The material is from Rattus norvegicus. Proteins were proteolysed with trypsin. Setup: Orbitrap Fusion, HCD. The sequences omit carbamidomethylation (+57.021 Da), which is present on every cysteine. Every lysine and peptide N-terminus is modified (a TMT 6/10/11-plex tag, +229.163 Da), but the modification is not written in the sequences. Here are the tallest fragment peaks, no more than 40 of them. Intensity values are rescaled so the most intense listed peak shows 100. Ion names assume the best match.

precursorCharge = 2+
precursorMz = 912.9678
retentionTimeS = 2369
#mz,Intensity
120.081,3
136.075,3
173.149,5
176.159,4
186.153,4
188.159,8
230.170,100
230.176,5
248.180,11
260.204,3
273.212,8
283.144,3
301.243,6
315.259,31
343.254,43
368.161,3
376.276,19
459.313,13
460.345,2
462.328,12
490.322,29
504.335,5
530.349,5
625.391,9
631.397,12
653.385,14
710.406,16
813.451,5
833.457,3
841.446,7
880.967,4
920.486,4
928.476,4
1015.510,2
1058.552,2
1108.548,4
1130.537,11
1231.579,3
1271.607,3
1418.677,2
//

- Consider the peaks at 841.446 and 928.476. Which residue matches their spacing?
  A gap of 87.030 fits serine (S), residue mass 87.032.

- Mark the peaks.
  376.276 [y1 +K], 343.254 [b1 +L], 490.322 [b2 +F], 653.385 [b3 +Y], 710.406 [b4 +G], 841.446 [b5 +M], 928.476 [b6 +S], 1015.510 [b7 +S], 1130.537 [b8 +D], 1231.579 [b9 +T], 459.313 [y2-CH4SO], 530.349 [y3-CH4SO], 631.397 [y4-CH4SO], 833.457 [y6-CH4SO], 920.486 [y7-CH4SO], 1108.548 [y9-CH4SO], 1271.607 [y10-CH4SO], 1418.677 [y11-CH4SO], 315.259 [a1], 462.328 [a2], 625.391 [a3], 813.451 [a5], 880.967 [p-CH4SO++], 368.161 [internal FYG], 120.081 [immonium F], 136.075 [immonium Y], 230.170 [tag ion]

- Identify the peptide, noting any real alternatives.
  LFYGMSSDTAM(+15.99)K (very strong, 99%)

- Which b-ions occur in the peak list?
  b1, b2, b3, b4, b5, b6, b7, b8 and b9.

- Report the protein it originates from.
  GMP reductase 1 (Gmpr, Q9Z244), residues 265 to 276.

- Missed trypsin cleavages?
  Count: 0.

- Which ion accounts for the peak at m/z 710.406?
  Peak at m/z 710.406, assigned b4: the first 4 residues (LFYG), charge 1+.